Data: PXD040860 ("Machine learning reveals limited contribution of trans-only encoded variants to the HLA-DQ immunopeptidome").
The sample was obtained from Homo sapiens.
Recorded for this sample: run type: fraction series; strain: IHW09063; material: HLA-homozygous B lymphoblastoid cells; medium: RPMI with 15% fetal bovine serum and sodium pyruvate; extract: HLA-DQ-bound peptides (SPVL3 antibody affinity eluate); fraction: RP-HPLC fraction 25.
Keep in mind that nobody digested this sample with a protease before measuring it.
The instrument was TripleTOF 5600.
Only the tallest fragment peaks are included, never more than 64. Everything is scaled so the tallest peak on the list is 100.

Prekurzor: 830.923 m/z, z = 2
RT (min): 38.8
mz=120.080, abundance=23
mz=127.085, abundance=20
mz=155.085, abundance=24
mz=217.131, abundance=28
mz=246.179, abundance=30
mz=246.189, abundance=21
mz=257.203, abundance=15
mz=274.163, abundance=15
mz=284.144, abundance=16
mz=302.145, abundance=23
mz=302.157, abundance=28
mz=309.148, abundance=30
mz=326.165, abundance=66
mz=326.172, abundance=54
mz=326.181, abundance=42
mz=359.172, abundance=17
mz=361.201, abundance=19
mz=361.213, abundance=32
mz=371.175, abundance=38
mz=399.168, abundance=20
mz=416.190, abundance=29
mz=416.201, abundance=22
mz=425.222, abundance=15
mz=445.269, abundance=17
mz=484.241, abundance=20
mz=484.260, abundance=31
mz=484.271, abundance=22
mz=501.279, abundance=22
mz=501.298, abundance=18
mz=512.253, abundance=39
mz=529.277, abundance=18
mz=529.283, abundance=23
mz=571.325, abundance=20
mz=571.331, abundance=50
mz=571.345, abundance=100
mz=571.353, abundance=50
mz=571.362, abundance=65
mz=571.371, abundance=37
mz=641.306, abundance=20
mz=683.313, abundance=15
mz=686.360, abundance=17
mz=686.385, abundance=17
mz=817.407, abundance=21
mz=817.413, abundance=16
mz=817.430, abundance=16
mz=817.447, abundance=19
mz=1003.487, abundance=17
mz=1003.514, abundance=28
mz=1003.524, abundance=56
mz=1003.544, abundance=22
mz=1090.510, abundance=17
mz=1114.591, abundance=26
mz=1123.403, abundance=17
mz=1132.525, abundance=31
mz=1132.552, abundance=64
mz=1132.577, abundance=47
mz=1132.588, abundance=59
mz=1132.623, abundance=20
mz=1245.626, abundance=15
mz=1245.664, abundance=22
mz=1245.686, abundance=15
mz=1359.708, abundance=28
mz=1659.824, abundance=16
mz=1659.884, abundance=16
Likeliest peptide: GPFNIESVMDPIDVK - 99%
PTMs: none
Calculated monoisotopic mass: 1659.8178 Da
Share of listed intensity explained: 38%
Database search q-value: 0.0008
Residues the ladder does not order: G1-P2, S7-V8, P11-I12, V14-K15
Peak identities: y5 571.345 | y10 1132.552 | DPI internal 326.172 | b5-NH3 512.253 | y3 361.213 | y2 246.179 | b4 416.190 | y9 1003.514 | y12 1359.708 | b2 155.085 | b3 302.145 | F immonium 120.080 | a5 501.279 | b4-NH3 399.168 | a2 127.085 | b6-NH3 641.306 | b5 529.277 | b10 1090.510 | PFN internal 359.172 | y6 686.360 | y7 817.413 | b3-H2O 284.144 | a3 274.163 | y11 1245.626